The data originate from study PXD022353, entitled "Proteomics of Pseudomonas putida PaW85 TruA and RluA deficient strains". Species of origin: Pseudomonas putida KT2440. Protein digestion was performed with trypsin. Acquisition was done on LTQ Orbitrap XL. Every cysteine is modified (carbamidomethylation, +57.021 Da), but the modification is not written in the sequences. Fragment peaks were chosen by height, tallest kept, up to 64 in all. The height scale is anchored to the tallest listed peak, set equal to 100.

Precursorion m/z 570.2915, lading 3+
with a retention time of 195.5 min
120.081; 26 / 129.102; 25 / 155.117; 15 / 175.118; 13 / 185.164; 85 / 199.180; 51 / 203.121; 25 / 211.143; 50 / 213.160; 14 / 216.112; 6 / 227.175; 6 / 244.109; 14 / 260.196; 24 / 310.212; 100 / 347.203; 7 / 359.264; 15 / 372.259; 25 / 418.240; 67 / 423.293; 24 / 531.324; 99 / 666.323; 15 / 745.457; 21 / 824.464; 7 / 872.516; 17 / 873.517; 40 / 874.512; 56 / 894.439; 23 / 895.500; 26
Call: VMTETCIETIIATAR [0.90]
Precursor mass error: -0.5 ppm
Share of listed intensity explained: 26%
Backbone bonds with an ion: 5 of 14
Precursor neutral mass: 1707.853 Da
Peak assignments:
120.081; 26 none / 129.102; 25 none / 155.117; 15 none / 175.118; 13 y1 / 185.164; 85 none / 199.180; 51 none / 203.121; 25 a2 / 211.143; 50 none / 213.160; 14 none / 216.112; 6 none / 227.175; 6 none / 244.109; 14 none / 260.196; 24 none / 310.212; 100 none / 347.203; 7 y3 / 359.264; 15 none / 372.259; 25 none / 418.240; 67 y4 / 423.293; 24 none / 531.324; 99 y5 / 666.323; 15 none / 745.457; 21 y7 / 824.464; 7 none / 872.516; 17 none / 873.517; 40 none / 874.512; 56 none / 894.439; 23 none / 895.500; 26 none